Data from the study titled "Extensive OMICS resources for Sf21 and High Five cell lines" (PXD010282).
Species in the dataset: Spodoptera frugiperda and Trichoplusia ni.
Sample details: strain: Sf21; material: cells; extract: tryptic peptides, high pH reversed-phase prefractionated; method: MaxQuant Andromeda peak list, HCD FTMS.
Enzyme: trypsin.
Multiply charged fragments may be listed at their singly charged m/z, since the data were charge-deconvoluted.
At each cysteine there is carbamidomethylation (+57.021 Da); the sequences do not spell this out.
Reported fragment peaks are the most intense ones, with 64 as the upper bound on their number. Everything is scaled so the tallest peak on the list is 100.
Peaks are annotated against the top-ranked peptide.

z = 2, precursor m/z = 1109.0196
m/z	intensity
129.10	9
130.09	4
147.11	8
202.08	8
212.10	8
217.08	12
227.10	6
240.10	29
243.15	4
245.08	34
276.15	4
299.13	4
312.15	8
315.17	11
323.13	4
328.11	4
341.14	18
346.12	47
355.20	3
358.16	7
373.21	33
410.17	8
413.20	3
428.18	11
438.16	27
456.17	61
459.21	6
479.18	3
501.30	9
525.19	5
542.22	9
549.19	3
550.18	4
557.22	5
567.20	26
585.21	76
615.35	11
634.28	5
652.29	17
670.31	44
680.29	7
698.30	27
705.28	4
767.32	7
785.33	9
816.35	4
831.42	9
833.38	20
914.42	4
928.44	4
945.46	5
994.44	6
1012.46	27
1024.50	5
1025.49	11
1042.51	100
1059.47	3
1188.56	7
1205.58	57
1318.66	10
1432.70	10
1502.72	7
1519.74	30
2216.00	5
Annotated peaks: y1-18 (129.10); y1-17 (130.09); y1 (147.11); int(SN) (202.08); a2 (212.10); int(TD) (217.08); int(PE) (227.10); b2 (240.10); int(NK) (243.15); int(DE) (245.08); y2 (276.15); int(PNS) (299.13); int(ISN) (315.17); b3-18 (323.13); int(TDE-18) (328.11); b3 (341.14); int(TDE) (346.12); y3-18 (355.20); int(DEI) (358.16); y3 (373.21); a4 (428.18); b4-18 (438.16); b4 (456.17); int(TDEI) (459.21); y4 (501.30); int(PNSEN) (542.22); a5 (557.22); b5-18 (567.20); b5 (585.21); y5 (615.35); int(PNSENK) (670.31); b6-18 (680.29); b6 (698.30); b7-18 (767.32); b7 (785.33); y7 (831.42); y8-17 (928.44); y8 (945.46); b9-18 (994.44); b9 (1012.46); y9-18 (1024.50); y9-17 (1025.49); y9 (1042.51); y10-17 (1188.56); y10 (1205.58); y11 (1318.66); y12 (1432.70); y13-17 (1502.72); y13 (1519.74)
Matches:
1) (-17.03)-QQTDEISNIYPNSENKPEK [firm]
Modifications: cyclisation to pyroglutamate on the N-terminus
Theoretical neutral mass: 2216.0233 Da
Error: +0.6 ppm
Bond coverage: 16 of 18
From protein: NOL1/NOP2/Sun domain family member 4 (LOC118272205, A0A9R0DLN6)
Residues: 137-155
Taxon: Spodoptera frugiperda
Neutral mass: 2216.025 Da
Stretches of unproven order: Q1-Q2, S13-E14